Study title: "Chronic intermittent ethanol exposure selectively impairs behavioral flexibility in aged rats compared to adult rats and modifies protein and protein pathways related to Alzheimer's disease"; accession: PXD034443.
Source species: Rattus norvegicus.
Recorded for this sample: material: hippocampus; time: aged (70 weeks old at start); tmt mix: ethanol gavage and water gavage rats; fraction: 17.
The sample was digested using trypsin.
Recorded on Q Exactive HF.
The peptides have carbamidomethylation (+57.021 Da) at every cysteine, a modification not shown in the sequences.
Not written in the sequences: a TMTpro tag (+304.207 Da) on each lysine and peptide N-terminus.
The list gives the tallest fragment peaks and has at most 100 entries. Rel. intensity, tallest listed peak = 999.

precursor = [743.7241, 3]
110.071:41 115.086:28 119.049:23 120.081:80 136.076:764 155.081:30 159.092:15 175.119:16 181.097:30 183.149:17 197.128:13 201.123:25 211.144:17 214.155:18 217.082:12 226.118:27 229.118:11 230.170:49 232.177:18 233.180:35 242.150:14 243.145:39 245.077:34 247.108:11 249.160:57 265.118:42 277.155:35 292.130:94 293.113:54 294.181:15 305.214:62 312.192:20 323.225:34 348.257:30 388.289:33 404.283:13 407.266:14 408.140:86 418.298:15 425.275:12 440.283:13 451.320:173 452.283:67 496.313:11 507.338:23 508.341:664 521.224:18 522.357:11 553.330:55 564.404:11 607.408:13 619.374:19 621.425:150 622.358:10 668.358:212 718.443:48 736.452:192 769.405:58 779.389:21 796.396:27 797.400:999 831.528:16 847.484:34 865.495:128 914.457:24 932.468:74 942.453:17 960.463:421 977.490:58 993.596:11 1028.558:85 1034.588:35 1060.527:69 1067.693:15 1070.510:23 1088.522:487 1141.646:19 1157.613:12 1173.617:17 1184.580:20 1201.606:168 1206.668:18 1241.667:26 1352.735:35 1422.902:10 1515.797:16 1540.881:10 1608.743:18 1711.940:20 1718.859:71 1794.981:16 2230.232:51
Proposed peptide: FTDEYQLYEDIGK (prob. 99%)
Modifications: only the fixed ones | Elemental formula: C90[13C]14H155N17[15N]4O32 | Monoisotopic mass: 2228.1498 Da | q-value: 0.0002 | Source protein: Calcium/calmodulin-dependent protein kinase type II subunit beta (Camk2b, P08413) | Organism: Rattus norvegicus
Annotated peaks: b4+ at 797.400 | imm(Y) at 136.076 | y2+ at 508.341 | b6+ at 1088.522 | b5+ at 960.463 | b3+ at 668.358 | y4+ at 736.452 | y1+ at 451.320 | b7+ at 1201.606 | y3+ at 621.425 | y5+ at 865.495 | internal YQ at 292.130 | internal DEY at 408.140 | y6+ at 1028.558 | imm(F) at 120.081 | a5+ at 932.468 | a6+ at 1060.527 | b1+ at 452.283 | intact tag at 305.214 | a4+ at 769.405 | internal LY-CO at 249.160 | b2+ at 553.330 | internal EY at 293.113 | y4-H2O+ at 718.443 | internal EY-CO at 265.118 | internal LY at 277.155 | internal DE at 245.077 | y5-H2O+ at 847.484 | internal DI-CO at 201.123 | b6-H2O+ at 1070.510 | b4-H2O+ at 779.389 | b7-NH3+ at 1184.580 | y7+ at 1141.646 | internal LYED at 521.224 | internal QL-CO at 214.155 | b10+ at 1608.743 | a7+ at 1173.617 | b5-H2O+ at 942.453 | internal QL at 242.150 | internal TD at 217.082 | internal DI at 229.118